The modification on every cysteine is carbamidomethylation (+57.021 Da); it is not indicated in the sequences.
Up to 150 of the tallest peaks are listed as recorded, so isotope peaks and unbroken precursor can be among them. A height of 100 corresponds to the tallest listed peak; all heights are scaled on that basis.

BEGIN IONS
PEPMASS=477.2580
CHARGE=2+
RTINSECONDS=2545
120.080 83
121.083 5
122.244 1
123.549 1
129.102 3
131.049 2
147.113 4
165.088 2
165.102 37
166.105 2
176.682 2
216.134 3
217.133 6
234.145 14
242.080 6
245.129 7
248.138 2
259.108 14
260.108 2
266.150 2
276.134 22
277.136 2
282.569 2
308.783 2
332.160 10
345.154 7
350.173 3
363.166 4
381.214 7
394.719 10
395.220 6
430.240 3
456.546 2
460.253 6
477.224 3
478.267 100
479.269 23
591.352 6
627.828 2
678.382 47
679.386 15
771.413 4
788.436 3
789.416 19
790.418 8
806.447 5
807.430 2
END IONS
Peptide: FQSIPFSK (prob. 0.99)
Modified residues: none | Calculated mass: 952.5018 Da | Error: -0.4 ppm | Matched intensity: 61% | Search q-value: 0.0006 | Measured neutral mass: 952.501 Da
Matched peaks:
ion	m/z
F immonium	120.080
F immonium isotope	121.083
y_1-H2O	129.102
y_1	147.113
y_2-H2O	216.134
internal PF-CO	217.133
y_2	234.145
internal PF	245.129
a_2	248.138
b_2-NH3	259.108
b_2	276.134
b_2 isotope	277.136
internal PFS	332.160
b_3-H2O	345.154
b_3	363.166
y_3	381.214
y_7-H2O++	394.719
y_7-H2O++ isotope	395.220
y_4-H2O	460.253
y_5	591.352
y_6	678.382
y_6 isotope	679.386
y_7-H2O	788.436
y_7-NH3	789.416
y_7-NH3 isotope	790.418
y_7	806.447

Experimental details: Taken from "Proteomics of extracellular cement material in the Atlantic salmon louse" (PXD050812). In terms of species, the sample is from Lepeophtheirus salmonis. Recorded for this sample: material: cement (egg string material); time: adult female; extract: SDS-PAGE gel band at 100 kDa. The enzyme used for digestion was trypsin. Setup: Orbitrap Eclipse, HCD.